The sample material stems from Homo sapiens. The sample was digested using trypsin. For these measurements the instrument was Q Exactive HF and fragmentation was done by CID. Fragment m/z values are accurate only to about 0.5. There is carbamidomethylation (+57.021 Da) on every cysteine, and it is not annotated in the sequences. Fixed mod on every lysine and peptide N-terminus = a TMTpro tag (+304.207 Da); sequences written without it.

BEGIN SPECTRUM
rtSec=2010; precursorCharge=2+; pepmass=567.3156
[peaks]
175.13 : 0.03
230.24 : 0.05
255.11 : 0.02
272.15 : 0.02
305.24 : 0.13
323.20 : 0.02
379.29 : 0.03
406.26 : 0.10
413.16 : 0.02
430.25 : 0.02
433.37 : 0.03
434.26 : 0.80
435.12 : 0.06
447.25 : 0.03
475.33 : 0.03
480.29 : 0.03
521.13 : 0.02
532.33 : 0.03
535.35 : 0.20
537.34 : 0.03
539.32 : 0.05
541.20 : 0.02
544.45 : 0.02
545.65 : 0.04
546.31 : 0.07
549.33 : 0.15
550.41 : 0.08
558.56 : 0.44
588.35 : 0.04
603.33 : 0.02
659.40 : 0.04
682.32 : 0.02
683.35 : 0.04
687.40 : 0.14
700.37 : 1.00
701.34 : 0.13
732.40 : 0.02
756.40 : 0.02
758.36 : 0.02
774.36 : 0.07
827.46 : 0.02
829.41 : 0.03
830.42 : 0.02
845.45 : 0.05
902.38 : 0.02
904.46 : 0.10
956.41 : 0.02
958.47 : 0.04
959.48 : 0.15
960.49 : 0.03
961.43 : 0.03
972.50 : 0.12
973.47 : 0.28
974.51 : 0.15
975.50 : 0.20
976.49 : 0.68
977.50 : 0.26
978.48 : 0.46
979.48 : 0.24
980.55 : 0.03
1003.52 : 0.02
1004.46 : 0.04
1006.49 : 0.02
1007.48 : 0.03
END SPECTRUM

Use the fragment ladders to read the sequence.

From precursor m/z 567.3156 and charge 2+, the neutral mass comes to 1132.617 Da.

y ladder (C-terminus first), start = water + proton (19.018):
y1 175.13: +156.11 = R
y 447.25: +272.12 = residues not identified by this step
y 546.31: +99.06 = V
y 603.33: +57.02 = G
y 700.37: +97.04 = P
Step from the final y ion to the whole peptide (MH+): 433.25 = E with the terminal +304.21

Series: b; read from: N-terminus; start: a proton (1.007):
b1 434.26: +433.25 = E with the terminal +304.21
b3 588.35: +154.09 = tentatively G + P, order unknown
b4 687.40: +99.05 = V
b5 774.36: +86.96 = S
b6 845.45: +71.09 = A
b7 959.48: +114.03 = N
MH+ minus water minus the last b ion: 156.13 = R

EPGVSANR, calculated mass 1132.616 Da, is the peptide that was matched.

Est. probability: 99%
Peak assignments: {"175.13": "y1", "272.15": "y2-NH3", "406.26": "a1", "430.25": "y4-NH3", "434.26": "b1", "435.12": "b1 isotope", "447.25": "y4", "546.31": "y5", "558.56": "precursor-H2O 2+", "588.35": "b3", "603.33": "y6", "659.40": "a4", "682.32": "y7-H2O", "683.35": "y7-NH3", "687.40": "b4", "700.37": "y7", "701.34": "y7 isotope", "756.40": "b5-H2O", "774.36": "b5", "827.46": "b6-H2O", "845.45": "b6", "959.48": "b7", "960.49": "b7 isotope"}